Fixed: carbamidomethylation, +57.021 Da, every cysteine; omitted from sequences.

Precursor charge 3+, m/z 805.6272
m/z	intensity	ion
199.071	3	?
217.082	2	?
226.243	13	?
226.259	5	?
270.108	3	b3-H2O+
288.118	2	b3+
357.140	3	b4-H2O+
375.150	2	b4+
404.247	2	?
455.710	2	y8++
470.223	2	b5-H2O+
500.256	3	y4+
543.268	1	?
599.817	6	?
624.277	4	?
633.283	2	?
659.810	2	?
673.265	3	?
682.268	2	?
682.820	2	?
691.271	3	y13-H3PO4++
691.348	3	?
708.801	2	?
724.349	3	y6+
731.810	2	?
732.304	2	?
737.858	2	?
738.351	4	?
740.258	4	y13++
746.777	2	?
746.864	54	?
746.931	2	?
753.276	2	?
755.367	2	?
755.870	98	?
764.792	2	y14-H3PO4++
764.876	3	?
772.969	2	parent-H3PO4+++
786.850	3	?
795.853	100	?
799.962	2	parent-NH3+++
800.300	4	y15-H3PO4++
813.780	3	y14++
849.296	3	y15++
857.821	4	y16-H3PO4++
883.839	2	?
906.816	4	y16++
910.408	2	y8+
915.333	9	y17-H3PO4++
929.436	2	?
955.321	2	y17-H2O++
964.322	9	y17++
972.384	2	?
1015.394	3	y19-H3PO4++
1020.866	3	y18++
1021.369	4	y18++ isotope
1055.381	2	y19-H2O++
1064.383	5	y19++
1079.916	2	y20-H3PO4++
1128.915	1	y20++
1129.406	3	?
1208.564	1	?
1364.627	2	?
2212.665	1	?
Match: ASESLDDAM[Oxidation]GDS[Phospho]DDGESHHTSR
Confidence in the match: near certain
Close rivals: none in contention
Chemical formula: C88H136N29O47PS
Mass error: -0.2 ppm
Matched intensity: 22%
Precursor neutral mass: 2413.860 Da
Order taken from the database: A1-S2, G10-D14, G15-E16, S17-H18, H19-R22

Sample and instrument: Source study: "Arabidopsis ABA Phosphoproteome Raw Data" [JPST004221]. Sample origin: Arabidopsis thaliana. Recorded for this sample: strain: Col-0; genotype: wild type; material: root; treatment: abscisic acid (ABA); dose: 50 µM; time: 0 min; extract: phosphopeptide enrichment (HAMMOC). Cleaved with trypsin. The peptide ions were fragmented by HCD; the mass spectrometer was Q Exactive.